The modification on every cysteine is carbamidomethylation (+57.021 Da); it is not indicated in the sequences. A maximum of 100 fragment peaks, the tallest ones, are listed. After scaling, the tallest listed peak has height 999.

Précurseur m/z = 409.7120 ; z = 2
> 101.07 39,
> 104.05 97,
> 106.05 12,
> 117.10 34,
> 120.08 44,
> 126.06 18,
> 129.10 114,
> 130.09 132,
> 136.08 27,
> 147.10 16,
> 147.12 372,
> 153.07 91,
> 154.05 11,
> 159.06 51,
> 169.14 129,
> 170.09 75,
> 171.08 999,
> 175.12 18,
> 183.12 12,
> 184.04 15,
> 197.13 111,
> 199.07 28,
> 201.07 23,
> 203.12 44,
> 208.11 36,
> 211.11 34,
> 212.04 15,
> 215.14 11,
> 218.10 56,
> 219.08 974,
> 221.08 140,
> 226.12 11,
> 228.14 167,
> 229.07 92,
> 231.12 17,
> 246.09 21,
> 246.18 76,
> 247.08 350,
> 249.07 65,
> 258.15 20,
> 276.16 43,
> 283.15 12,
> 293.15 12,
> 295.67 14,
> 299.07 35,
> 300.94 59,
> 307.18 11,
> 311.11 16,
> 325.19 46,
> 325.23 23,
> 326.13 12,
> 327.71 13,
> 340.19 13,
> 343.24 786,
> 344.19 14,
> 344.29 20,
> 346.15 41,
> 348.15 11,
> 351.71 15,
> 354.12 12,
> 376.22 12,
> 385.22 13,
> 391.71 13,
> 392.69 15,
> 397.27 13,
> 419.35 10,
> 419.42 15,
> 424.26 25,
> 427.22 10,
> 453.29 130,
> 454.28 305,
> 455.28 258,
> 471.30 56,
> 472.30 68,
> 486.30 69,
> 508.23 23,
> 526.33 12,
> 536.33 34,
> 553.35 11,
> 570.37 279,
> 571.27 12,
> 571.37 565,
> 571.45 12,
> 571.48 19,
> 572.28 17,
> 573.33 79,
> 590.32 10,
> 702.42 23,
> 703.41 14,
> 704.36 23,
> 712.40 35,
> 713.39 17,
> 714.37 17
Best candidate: NMSPLEK
Assignment confidence: fairly high
Next best: none found
Modified residues: none
Theoretical neutral mass: 817.4004 Da
Precursor mass error: +11.1 ppm
Intensity explained: 14%
Source protein: bis(5'-nucleosyl)-tetraphosphatase (symmetrical) (yqeK, A0A1D2LGG1)
Protein positions: 115-121
Protein's organism: Brochothrix thermosphacta
Observed mass: 817.409 Da
Order not shown by the fragments: N1-M2, P4-L5
Fragment ions: y1 147.12 | y1-NH3 130.09 | y1-H2O 129.10 | imm(M) 104.05 | b2-NH3 229.07 | y5 573.33 | y4 486.30 | a2 218.10 | y2 276.16 | b2 246.09 | y2-H2O 258.15
Likely also present: DMVQPVK, 2+, precursor 408.73. Ions: y2 246.18 | b2 247.08 | y3 343.24 | b3 346.15 | y4 471.30 | y5 570.37 | b5 571.27

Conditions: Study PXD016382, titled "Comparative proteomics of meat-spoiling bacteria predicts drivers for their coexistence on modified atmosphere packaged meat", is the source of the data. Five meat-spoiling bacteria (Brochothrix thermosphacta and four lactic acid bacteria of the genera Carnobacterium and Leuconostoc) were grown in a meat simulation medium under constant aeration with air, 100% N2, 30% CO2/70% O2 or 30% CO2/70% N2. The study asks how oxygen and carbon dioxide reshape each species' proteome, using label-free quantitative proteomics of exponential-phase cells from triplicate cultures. Proteins were cut into peptides with trypsin. Instrument: Q Exactive HF-X; fragmentation: HCD.